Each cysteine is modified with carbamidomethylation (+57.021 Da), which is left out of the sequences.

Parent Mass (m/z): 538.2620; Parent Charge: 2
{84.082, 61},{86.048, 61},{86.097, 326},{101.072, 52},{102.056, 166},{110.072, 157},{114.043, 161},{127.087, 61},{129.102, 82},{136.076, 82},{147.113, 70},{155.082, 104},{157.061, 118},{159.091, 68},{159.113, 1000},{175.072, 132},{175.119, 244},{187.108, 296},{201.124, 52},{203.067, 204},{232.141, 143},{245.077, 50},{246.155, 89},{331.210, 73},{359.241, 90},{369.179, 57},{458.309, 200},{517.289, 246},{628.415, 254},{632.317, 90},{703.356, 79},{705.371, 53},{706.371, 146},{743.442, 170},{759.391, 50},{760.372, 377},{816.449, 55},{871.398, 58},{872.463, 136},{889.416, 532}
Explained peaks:
* 175.119 = y1 +R
* 232.141 = y2 +G
* 331.210 = y3 +V
* 517.289 = y4 +W
* 632.317 = y5 +D
* 703.356 = y6 +A
* 760.372 = y7 +G
* 889.416 = y8 +E
* 187.108 = b2 +SV
* 159.113 = a2
* 102.056 = imm. E
* 159.091 = imm. W
Match: SVEGADWVGR 99%
Theoretical neutral mass: 1074.5094 Da; Mass error: +0.0 ppm; Share of listed intensity explained: 51%; Bonds covered: 8 of 9; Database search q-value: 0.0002; Organism: Streptomyces rimosus; Order not shown by the fragments: S1-V2

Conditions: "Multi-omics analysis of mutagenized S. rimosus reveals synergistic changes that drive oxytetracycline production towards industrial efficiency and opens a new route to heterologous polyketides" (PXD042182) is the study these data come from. Sample origin: Streptomyces rimosus subsp. rimosus. Experimental condition: material: cells. Protease for the digest: trypsin. Measured on Q Exactive HF. Charge deconvolution was applied to those fragments whose charge was readable.